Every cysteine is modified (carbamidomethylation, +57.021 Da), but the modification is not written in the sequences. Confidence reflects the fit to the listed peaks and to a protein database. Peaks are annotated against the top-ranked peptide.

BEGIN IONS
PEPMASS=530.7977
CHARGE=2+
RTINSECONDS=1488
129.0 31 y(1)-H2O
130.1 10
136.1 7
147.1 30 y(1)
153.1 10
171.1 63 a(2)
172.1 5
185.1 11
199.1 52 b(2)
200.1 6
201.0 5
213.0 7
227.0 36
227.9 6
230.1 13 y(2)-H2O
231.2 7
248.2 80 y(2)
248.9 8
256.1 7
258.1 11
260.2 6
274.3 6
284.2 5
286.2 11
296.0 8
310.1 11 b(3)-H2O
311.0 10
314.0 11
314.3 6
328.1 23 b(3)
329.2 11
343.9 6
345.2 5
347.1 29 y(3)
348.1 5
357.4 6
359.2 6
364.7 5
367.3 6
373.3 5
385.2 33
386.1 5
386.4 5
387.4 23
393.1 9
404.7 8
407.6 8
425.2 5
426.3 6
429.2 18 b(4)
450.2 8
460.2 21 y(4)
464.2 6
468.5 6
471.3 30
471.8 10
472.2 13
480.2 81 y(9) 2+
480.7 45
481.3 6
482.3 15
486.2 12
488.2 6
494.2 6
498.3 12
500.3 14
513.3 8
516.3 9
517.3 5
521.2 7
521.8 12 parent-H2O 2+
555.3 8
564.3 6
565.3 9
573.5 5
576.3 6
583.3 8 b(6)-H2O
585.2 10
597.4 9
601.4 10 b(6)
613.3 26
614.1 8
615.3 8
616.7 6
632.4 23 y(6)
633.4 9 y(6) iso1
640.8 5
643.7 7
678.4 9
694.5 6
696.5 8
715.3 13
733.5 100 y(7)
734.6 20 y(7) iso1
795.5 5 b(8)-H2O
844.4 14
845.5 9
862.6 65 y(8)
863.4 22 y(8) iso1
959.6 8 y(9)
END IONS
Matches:
- TPETTALVTK (very strong)
PTMs: none; Calculated mass: 1059.5812 Da; Precursor error: -0.3 ppm; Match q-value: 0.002; Species: Chlamydomonas reinhardtii; Measured neutral mass: 1059.581 Da; Residues the ladder does not order: T5-A6

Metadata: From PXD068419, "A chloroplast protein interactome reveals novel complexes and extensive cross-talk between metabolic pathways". Species of origin: Chlamydomonas reinhardtii. enzyme=trypsin. Spectra from Orbitrap Fusion Lumos. Fragment tolerance: 0.5 m/z.